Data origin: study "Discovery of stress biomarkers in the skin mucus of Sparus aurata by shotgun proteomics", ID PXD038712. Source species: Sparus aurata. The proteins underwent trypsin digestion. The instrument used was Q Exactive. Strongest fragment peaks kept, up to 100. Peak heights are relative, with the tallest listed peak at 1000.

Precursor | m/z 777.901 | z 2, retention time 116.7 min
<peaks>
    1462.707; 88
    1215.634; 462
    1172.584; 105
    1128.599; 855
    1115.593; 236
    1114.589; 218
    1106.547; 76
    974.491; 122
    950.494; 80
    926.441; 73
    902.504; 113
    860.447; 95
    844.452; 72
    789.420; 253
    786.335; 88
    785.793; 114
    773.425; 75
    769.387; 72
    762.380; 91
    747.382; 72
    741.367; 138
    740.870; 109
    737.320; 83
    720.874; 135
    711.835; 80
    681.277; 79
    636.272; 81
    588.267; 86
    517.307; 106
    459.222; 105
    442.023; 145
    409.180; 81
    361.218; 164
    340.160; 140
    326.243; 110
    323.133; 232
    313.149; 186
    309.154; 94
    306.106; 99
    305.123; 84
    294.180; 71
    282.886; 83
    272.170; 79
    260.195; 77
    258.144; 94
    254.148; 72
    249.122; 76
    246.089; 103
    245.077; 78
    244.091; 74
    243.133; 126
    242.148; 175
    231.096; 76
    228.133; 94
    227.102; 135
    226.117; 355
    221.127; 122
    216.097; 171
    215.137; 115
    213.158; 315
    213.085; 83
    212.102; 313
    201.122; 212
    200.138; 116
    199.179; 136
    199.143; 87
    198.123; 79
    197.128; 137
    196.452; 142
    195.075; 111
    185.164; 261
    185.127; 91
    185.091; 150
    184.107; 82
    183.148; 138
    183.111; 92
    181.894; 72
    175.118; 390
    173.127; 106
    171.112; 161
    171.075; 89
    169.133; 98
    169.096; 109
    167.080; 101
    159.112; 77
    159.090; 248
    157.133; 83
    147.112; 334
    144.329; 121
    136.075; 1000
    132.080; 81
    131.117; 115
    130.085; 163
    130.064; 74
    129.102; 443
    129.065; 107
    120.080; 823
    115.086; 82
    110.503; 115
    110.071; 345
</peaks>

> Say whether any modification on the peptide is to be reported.
No, none to report.

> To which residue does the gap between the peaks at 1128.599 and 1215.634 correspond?
The spacing comes out at 87.035. That corresponds to serine (S), residue mass 87.032.

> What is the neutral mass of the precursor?
1553.787 Da, from (m/z − 1.00728) × 2.

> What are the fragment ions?
m/z 175.118: y1
m/z 361.218: y3
m/z 789.420: y6
m/z 902.504: y7
m/z 1128.599: y9
m/z 1215.634: y10
m/z 720.874: y12++
m/z 212.102: b2
m/z 340.160: b3
m/z 195.075: b2-NH3
m/z 323.133: b3-NH3
m/z 409.180: b4-H2O
m/z 184.107: a2
m/z 769.387: prec-NH3++
m/z 313.149: internal-PQS
m/z 159.090: immonium W

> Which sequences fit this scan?
NPQSPELWLESVR (prob. 0.99)

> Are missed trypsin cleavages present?
None were missed.

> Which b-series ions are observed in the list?
b2 and b3.